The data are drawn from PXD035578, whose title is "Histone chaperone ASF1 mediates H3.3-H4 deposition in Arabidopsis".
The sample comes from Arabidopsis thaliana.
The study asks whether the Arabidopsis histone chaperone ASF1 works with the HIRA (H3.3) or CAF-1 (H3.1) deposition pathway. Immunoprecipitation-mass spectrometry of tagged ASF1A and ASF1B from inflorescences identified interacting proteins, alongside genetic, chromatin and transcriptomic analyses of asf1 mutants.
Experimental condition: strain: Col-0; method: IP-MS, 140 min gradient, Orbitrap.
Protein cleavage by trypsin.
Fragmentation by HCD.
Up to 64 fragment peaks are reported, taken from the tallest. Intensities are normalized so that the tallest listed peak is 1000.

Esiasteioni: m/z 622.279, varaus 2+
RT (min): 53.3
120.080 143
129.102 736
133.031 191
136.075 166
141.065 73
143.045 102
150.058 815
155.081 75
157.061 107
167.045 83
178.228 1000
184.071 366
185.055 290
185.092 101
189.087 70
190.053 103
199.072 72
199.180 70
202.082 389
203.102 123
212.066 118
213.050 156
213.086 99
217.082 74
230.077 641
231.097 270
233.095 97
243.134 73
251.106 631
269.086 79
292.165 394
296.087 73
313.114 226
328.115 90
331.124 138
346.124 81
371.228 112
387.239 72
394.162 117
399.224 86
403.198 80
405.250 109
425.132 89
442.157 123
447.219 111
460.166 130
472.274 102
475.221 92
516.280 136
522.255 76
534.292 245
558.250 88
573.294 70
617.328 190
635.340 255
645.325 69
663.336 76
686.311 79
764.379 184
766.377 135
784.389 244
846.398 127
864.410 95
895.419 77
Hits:
1. NDTEYKLETM (0.99)
Intensity explained: 46% | Bonds covered: 6 of 9 | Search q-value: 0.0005 | Taxon: Arabidopsis thaliana | Neutral mass: 1242.543 Da | Peptide ends: one end was not made by the enzyme | Order taken from the database: N1-D2, Y5-L7
Assigned peaks:
136.075 Imm-Y
150.058 y1
202.082 a2
212.066 b2-H2O
213.050 b2-NH3
230.077 b2
233.095 y2-H2O
251.106 y2
313.114 b3-H2O
328.115 internal DTE-H2O
331.124 b3
346.124 internal DTE
371.228 internal KLE
394.162 internal TEY
405.250 internal YKL
442.157 b4-H2O
460.166 b4
472.274 internal KLET
475.221 y4-H2O
522.255 internal TEYK
534.292 internal EYKL
766.377 y6-H2O
784.389 y6
846.398 b7-H2O
864.410 b7
895.419 y7-H2O